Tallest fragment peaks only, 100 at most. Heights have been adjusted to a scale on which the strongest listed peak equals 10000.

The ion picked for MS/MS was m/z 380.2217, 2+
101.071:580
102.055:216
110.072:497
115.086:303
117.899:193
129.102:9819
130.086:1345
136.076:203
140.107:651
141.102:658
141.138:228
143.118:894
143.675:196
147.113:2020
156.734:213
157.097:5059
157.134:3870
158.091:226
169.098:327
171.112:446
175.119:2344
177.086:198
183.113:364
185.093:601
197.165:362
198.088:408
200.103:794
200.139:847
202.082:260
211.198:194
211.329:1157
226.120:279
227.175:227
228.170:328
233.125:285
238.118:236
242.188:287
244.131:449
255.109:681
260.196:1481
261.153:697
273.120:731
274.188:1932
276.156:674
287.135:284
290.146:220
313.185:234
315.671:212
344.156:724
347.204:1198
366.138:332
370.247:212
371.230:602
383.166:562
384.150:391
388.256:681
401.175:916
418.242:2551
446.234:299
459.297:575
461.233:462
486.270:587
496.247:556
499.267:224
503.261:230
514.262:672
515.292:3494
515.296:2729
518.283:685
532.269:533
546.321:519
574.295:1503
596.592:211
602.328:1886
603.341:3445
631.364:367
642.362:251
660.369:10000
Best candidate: VGGSAQIK
Certainty: confident
Lower-ranked matches: -
Modifications: none; Mass error: +0.3 ppm; Backbone bonds with an ion: 7 of 7; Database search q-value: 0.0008; From protein: ATP synthase subunit alpha (atpA, P37808); Species: Bacillus subtilis; Observed mass: 758.429 Da
Labelled peaks:
| m/z | ion |
|---|---|
| 101.071 | Q immonium |
| 129.102 | a2+ |
| 130.086 | y1-NH3+ |
| 147.113 | y1+ |
| 157.097 | b2+ |
| 200.103 | AQ internal |
| 202.082 | GGS internal |
| 242.188 | y2-H2O+ |
| 260.196 | y2+ |
| 273.120 | GGSA internal |
| 287.135 | SAQ internal |
| 313.185 | AQI internal |
| 344.156 | GSAQ internal |
| 370.247 | y3-H2O+ |
| 371.230 | y3-NH3+ |
| 388.256 | y3+ |
| 459.297 | y4+ |
| 546.321 | y5+ |
| 603.341 | y6+ |
| 642.362 | y7-H2O+ |
| 660.369 | y7+ |

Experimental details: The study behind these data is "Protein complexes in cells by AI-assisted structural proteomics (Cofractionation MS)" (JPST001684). The sample analysed here came from Bacillus subtilis subsp. subtilis str. 168. The sample: strain: 168. Proteins were cut into peptides with trypsin. Analysis was carried out on Q Exactive.